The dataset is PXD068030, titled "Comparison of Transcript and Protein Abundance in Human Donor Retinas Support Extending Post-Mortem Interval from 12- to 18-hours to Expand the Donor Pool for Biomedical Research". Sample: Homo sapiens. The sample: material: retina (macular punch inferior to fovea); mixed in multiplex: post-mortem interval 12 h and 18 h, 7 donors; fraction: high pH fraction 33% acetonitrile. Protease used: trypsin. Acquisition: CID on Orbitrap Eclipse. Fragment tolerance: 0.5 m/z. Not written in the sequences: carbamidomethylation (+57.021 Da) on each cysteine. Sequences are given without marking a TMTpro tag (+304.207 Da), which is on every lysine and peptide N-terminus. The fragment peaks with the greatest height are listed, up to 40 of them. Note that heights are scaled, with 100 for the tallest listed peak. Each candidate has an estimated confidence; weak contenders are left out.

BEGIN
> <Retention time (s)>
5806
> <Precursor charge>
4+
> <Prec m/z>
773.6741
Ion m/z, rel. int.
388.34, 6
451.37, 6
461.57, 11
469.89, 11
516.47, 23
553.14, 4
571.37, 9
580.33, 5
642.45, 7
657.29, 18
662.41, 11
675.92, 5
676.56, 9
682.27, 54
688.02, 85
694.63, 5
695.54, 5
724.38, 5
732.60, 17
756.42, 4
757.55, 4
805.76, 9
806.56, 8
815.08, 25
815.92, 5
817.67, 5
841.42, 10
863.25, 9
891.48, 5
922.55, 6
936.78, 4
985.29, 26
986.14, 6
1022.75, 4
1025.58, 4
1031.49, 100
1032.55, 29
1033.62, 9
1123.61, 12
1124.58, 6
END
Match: DLELFSNPFNFKPEYAPISVR
Reliability: 99%
Modified residues: only the fixed ones
Calculated monoisotopic mass: 3090.6676 Da
Error: -0.1 ppm
Matched intensity: 52%
Backbone bonds with an ion: 9 of 20
Measured neutral mass: 3090.667 Da
Order not fixed by the main ion series: D1-E3, L4-F5, S6-N7, N10-F11, P13-Y15, P17-R21
Ions assigned: 516.47: y(9)²⁺ | 571.37: y(5) | 642.45: y(6) | 657.29: y(14)³⁺ | 662.41: b(3) | 732.60: y(10)²⁺ or b(10)-H2O²⁺ | 757.55: b(4)-H2O | 815.08: b(11)²⁺ | 863.25: y(12)²⁺ | 922.55: b(5) | 936.78: y(13)²⁺ | 985.29: y(14)²⁺ | 1031.49: y(9) | 1032.55: y(9)+i | 1123.61: b(7) | 1124.58: b(7)+i